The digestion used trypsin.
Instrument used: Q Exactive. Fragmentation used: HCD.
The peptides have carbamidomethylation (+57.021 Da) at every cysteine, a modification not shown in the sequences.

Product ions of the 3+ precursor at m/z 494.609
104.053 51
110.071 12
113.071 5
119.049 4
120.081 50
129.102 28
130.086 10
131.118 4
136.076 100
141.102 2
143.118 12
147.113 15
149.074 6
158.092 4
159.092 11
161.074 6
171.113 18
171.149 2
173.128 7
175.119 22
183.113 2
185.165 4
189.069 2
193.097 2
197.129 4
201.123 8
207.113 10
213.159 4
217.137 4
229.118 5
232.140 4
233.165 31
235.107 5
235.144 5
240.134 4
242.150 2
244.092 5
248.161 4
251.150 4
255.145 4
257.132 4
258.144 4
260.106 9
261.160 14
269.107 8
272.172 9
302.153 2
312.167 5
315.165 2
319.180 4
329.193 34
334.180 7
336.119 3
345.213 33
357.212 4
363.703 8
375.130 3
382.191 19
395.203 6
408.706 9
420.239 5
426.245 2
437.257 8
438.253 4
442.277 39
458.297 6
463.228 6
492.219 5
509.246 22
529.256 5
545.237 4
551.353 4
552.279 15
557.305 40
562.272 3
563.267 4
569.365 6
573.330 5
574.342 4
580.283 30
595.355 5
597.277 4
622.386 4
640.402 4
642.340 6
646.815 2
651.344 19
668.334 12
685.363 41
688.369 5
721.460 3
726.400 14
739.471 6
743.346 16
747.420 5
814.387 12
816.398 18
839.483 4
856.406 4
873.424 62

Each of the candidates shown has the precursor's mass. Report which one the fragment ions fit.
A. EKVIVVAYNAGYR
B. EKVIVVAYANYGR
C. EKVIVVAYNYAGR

(B)

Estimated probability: 98%
Fragment annotation:
175.119 y1
232.140 y2
395.203 y3
509.246 y4
580.283 y5
743.346 y6
814.387 y7
258.144 b2
357.212 b3
569.365 b5
739.471 b7
158.092 y1-NH3
492.219 y4-NH3
240.134 b2-H2O
551.353 b5-H2O
721.460 b7-H2O
136.076 immonium Y
Likely co-fragmented peptide: LGMQDLGPR, charge 2, m/z 493.76; its peaks: b2 171.113, y2 272.172, b3 302.153, y3 329.193, y4 442.277, b5 545.237, y5 557.305, y6 685.363, y7 816.398, y8 873.424